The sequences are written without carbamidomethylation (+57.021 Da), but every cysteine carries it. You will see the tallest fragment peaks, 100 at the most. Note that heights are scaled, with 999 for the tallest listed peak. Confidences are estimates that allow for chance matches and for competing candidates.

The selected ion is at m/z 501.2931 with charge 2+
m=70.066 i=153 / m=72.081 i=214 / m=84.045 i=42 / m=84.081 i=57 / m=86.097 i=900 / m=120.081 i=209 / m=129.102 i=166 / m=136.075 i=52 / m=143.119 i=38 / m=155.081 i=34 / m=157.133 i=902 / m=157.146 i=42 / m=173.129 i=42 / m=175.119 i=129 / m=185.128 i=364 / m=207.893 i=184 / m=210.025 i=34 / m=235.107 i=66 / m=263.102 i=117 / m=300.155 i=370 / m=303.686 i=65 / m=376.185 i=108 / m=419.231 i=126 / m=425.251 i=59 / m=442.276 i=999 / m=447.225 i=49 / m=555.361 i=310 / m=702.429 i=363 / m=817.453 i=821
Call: ALDFLPLGR
Estimated confidence: 99%
Other possibilities: none found
Mods: none | Precursor error: +1.1 ppm | Intensity explained: 86% | Cleavages seen: 5 of 8 | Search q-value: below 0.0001 | Neutral mass: 1000.572 Da
Explained peaks: y1 +R (175.119); y4 +PLG (442.276); y5 +L (555.361); y6 +F (702.429); y7 +D (817.453); b2 +AL (185.128); b3 +D (300.155); b4 +F (447.225); y4-NH3 (425.251); a2 (157.133); a4 (419.231); int DF-CO (235.107); int DF (263.102); int LDF (376.185); P immonium (70.066); L/I immonium (86.097); F immonium (120.081)

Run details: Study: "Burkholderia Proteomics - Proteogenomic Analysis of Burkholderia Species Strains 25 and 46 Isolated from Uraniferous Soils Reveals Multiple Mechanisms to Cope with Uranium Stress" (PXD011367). Species: Burkholderia sp. H5.7(2011). Sample conditions: strain: SRS-46; genome: SAMN08567954; material: cells; treatment: untreated (no uranium); dose: 0 µM uranium; time: 1 day; medium: 4 M medium with 0.04% yeast extract. The digesting enzyme was trypsin. Instrument of acquisition: Q Exactive.